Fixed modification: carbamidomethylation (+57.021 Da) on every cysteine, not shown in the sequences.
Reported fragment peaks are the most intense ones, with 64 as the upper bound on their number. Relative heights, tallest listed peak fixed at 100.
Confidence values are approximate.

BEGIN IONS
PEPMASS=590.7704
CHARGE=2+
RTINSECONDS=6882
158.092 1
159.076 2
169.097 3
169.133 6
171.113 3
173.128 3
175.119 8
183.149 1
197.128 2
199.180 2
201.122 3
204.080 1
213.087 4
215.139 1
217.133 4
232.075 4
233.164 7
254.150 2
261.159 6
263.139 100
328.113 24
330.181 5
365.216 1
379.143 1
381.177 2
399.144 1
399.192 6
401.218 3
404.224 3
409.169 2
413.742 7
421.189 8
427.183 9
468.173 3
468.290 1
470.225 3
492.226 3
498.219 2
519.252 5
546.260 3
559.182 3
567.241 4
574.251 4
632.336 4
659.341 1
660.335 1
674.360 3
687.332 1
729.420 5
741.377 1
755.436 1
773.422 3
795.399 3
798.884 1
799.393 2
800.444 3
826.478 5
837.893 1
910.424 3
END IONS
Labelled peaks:
263.14  y2 +PF
261.16  b2 +FL
421.19  b3 +C
492.23  b4 +A
574.25  y5-H2O
233.16  a2
169.10  internal-AP
169.13  internal-VP-CO
197.13  internal-VP
204.08  internal-CA-CO
213.09  internal-PD
232.08  internal-CA
328.11  internal-PDD
427.18  internal-PDDV
Peptide candidates:
1) FLCAPDDVPF (strong, 90%)
Theoretical neutral mass: 1179.5270 Da | Mass error: -0.7 ppm | Matched intensity: 59% | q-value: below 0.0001 | Species: Ruegeria pomeroyi | Measured neutral mass: 1179.526 Da

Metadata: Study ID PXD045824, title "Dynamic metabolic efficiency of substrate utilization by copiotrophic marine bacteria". Species listed for the study: Alteromonas macleodii and Ruegeria pomeroyi DSS-3. The peptides result from digestion with trypsin. Instrument for these spectra: Orbitrap Fusion.